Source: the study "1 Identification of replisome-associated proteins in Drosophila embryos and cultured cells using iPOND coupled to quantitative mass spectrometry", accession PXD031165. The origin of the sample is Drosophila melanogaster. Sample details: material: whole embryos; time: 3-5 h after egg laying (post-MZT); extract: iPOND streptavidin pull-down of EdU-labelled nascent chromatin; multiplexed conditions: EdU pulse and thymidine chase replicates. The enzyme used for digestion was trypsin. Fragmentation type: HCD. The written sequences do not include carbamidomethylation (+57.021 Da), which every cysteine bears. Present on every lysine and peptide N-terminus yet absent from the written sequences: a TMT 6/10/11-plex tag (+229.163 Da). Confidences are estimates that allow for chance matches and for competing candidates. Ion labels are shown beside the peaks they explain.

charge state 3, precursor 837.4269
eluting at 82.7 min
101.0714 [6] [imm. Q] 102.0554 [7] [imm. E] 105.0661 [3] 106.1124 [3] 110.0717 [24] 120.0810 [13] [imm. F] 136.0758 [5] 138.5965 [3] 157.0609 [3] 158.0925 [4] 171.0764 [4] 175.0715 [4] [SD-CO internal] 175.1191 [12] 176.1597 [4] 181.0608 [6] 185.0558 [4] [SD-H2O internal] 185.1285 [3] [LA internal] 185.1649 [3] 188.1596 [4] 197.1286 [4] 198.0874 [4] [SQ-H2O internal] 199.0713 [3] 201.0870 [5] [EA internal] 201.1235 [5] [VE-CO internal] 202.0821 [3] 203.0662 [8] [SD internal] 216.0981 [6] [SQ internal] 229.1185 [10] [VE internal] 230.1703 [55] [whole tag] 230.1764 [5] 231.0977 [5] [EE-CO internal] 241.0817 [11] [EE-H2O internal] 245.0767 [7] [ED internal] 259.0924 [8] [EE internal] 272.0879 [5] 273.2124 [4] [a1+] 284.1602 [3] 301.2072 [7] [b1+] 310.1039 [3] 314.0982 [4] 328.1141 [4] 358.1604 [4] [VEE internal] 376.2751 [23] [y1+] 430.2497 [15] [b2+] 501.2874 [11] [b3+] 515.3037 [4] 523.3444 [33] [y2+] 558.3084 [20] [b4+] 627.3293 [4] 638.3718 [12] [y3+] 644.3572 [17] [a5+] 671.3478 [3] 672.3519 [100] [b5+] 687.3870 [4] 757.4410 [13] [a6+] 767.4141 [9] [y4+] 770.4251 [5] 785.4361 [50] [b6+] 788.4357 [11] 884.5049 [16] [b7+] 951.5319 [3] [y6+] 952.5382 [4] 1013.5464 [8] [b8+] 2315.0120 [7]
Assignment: AEAGNIVEESDSQLAEDFK - 99%
Precursor mass error: -0.0 ppm | Bond coverage: 13 of 18 | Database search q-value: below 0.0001 | Protein match: Su(Var)2-HP2, isoform A (Su(var)2-HP2, A1Z9S6) | Protein positions: 702-720 | Neutral mass: 2509.259 Da